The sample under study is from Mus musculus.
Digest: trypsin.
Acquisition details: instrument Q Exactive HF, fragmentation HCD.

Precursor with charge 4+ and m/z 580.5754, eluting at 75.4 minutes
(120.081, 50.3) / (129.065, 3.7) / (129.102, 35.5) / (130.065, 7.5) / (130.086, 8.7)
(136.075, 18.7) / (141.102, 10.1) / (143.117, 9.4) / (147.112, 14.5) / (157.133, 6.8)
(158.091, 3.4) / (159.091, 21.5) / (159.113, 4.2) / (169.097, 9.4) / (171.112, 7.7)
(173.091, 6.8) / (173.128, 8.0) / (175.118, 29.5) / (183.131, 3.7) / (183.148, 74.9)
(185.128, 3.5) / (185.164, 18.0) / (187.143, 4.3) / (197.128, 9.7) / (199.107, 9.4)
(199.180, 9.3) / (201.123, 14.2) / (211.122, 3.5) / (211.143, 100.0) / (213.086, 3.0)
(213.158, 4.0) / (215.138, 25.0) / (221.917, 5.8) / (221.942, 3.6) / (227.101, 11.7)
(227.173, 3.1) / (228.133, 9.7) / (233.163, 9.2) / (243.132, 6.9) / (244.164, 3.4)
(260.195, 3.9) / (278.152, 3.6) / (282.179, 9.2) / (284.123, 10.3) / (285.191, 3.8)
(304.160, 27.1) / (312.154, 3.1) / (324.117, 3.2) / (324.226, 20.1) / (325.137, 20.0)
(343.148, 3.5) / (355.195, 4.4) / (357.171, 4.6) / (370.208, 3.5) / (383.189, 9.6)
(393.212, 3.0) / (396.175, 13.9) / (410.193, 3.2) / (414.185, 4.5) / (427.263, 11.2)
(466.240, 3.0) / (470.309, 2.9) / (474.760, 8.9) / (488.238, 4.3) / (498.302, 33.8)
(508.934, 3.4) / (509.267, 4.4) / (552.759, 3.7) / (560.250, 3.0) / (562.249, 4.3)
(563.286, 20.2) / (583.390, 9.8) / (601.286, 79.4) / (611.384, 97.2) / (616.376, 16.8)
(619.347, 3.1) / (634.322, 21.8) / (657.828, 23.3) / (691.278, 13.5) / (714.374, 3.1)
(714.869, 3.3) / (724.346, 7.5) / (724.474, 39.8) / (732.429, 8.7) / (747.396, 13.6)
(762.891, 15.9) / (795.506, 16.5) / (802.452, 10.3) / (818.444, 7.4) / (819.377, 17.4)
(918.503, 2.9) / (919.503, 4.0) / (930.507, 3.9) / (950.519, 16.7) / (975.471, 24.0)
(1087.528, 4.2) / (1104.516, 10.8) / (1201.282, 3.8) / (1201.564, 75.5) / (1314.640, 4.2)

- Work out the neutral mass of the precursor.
  Neutral mass: 2318.272 Da; formula: (m/z − 1.00728) × 4.

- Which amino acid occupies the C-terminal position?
  R, arginine.

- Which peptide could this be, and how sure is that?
  KGVAAALLAPLLPEGVKEEEER
Posterior probability: 99%

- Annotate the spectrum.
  {"y1-NH3+": 158.091, "b2-NH3+": 169.097, "y1+": 175.118, "internal GVA": 228.133, "internal LAP": 282.179, "internal PEG": 284.123, "b3+": 285.191, "y2+": 304.160, "internal PLL": 324.226, "internal PEGV": 383.189, "y6++": 410.193, "b5+": 427.263, "a6+": 470.309, "y8++": 488.238, "b6+": 498.302, "y13+++": 508.934, "y13+++ 13C": 509.267, "y9++": 552.759, "y4+": 562.249, "a7+": 583.390, "y10++": 601.286, "b7+": 611.384, "y11++": 657.828, "y12++": 714.374, "b8+": 724.474, "y13++": 762.891, "b9+": 795.506, "y6+": 819.377, "y8+": 975.471, "y9+": 1104.516, "y10+": 1201.564, "y11+": 1314.640}

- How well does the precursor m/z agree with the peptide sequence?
  The calculated value is m/z 580.5784, and the resulting error is -5.2 ppm.